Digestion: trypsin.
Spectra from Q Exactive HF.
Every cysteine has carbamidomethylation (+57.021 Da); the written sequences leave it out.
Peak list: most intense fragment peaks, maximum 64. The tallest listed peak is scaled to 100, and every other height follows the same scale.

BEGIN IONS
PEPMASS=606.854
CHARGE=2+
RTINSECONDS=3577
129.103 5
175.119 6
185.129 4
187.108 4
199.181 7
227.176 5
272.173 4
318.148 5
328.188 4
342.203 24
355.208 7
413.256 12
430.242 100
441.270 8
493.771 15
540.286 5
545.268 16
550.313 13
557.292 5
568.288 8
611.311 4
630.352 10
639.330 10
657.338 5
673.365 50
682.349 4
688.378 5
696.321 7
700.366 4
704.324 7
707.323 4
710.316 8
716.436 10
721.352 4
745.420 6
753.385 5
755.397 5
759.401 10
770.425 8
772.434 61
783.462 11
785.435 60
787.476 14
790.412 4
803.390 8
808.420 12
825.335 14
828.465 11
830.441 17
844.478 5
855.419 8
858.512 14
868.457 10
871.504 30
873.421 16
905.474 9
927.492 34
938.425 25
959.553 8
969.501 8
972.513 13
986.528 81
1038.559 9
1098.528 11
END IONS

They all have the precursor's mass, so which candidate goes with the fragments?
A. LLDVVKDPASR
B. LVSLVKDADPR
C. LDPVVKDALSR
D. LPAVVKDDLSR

Answer A: LLDVVKDPASR.

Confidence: firm, 99%
Peak identities:
175.12	y1
430.24	y4
545.27	y5
673.37	y6
772.43	y7
871.50	y8
986.53	y9
493.77	y9 2+
550.31	y10 2+
227.18	b2
342.20	b3
441.27	b4
783.46	b7
969.50	y9-NH3
199.18	a2
328.19	LDV internal